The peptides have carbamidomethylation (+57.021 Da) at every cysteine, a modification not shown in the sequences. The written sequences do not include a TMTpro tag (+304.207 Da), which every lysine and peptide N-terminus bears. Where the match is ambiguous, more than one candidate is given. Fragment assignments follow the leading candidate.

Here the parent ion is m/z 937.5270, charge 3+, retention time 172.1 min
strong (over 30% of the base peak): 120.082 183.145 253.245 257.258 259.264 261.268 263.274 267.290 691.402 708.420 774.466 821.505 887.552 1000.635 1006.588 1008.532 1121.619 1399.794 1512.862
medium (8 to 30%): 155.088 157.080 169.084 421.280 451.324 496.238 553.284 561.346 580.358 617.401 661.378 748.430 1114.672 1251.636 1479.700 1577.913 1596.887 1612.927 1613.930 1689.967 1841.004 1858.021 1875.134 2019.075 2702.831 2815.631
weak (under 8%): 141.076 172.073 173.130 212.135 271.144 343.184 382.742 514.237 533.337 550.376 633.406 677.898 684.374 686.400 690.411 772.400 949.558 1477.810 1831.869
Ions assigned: 451.324 is y1 +K, 580.358 is y2 +E, 708.420 is y3 +Q, 821.505 is y4 +I, 949.558 is y5 +Q, 1006.588 is y6 +G, 1689.967 is y12, 617.401 is b3 +LQA, 1008.532 is b6 +FED, 1121.619 is b7 +I, 690.411 is y3-H2O, 691.402 is y3-NH3, 684.374 is internal-PLCSIL, 120.082 is imm(F)
Best candidate: LQAFEDIPLCSILGQIQEK
Chance of being right: 99%
Formula: C114[13C]14H210N26[15N]4O37S
Calculated mass: 2809.5545 Da
Explained intensity: 26%
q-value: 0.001
From protein: Myb-binding protein 1A isoform X3 (Mybbp1a, A0A9J7GDD4)
Protein's organism: Cricetulus griseus
Neutral mass: 2809.559 Da

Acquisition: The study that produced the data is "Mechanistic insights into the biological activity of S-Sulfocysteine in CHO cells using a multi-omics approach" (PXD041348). Derived from Cricetulus griseus. Sample details: run type: fraction series; strain: CHO-K1 GS; material: cells; extract: tryptic peptides, high pH reversed-phase fraction; fraction: fraction 4. Enzyme: trypsin. Spectrometer: timsTOF Pro.